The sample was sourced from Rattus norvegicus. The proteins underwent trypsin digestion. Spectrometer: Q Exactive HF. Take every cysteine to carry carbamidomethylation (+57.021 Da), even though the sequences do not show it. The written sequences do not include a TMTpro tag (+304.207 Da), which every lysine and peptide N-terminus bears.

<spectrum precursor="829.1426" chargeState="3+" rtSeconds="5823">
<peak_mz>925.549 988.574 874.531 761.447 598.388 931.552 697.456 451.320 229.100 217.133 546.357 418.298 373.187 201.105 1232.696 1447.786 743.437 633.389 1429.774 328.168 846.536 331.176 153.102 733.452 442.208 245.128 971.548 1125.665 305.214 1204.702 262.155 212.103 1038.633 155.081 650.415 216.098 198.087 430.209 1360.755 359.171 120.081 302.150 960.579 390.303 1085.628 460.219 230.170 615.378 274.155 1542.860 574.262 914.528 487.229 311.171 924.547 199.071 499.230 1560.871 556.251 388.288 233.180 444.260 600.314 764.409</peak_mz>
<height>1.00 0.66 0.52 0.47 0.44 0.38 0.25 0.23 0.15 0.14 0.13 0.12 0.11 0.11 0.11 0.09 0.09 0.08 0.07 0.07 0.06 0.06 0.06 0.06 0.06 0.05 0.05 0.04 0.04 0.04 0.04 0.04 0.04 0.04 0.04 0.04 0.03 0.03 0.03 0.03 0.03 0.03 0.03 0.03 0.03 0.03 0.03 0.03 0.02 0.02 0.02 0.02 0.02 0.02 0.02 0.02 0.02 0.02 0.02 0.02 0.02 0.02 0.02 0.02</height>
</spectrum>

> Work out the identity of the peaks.
y5+ (925.549), b7+ (988.574), b5+ (874.531), b4+ (761.447), y2+ (598.388), b6+ (931.552), y3+ (697.456), y1+ (451.320), internal PM (229.100), internal PF-CO (217.133), b2+ (546.357), b1+ (418.298), internal PFQ (373.187), internal PM-CO (201.105), b9+ (1232.696), b11+ (1447.786), b4-H2O+ (743.437), b3+ (633.389), b11-H2O+ (1429.774), internal PMV (328.168), a5+ (846.536), a4+ (733.452), internal PF (245.128), b7-NH3+ (971.548), y7+ (1125.665), cleaved tag (305.214), a9+ (1204.702), internal GGP (212.103), y6+ (1038.633), internal GP (155.081), internal QS (216.098), internal QS-H2O (198.087), internal GPFQ (430.209), b10+ (1360.755), internal GGPF (359.171), immonium F (120.081), internal GPF (302.150), a7+ (960.579), a1+ (390.303), b8+ (1085.628), internal PFQS (460.219), b3-H2O+ (615.378), b12-H2O+ (1542.860), b6-NH3+ (914.528), b12+ (1560.871)

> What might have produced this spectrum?
1. IQSQIGGPFQSLPMVFK, 99%